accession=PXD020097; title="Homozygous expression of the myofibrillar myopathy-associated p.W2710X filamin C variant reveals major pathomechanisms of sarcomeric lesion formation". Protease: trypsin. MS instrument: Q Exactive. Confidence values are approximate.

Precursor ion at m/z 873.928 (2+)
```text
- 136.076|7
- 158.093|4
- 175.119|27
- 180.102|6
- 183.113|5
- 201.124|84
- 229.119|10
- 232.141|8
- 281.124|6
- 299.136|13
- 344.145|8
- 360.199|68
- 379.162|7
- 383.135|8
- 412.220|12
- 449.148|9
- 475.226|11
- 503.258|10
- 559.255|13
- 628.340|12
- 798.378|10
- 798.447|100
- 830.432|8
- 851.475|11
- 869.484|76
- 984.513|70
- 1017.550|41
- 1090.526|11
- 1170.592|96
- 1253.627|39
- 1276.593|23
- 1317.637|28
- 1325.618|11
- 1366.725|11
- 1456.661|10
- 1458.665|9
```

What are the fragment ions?
175.119 = y1 | 360.199 = y4 | 475.226 = y5 | 798.447 = y8 | 869.484 = y9 | 984.513 = y10 | 1170.592 = y11 | 1317.637 = y12 | 158.093 = y1-NH3 | 851.475 = y9-H2O | 1253.627 = y12-CH4SO | 299.136 = b4-H2O | 412.220 = b5-H2O | 559.255 = b6-H2O | 201.124 = LD-CO internal | 229.119 = LD internal | 449.148 = M[Oxidation]WD internal

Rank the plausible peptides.
  GSATLM[Oxidation]WDAPLLDGGAR [very strong]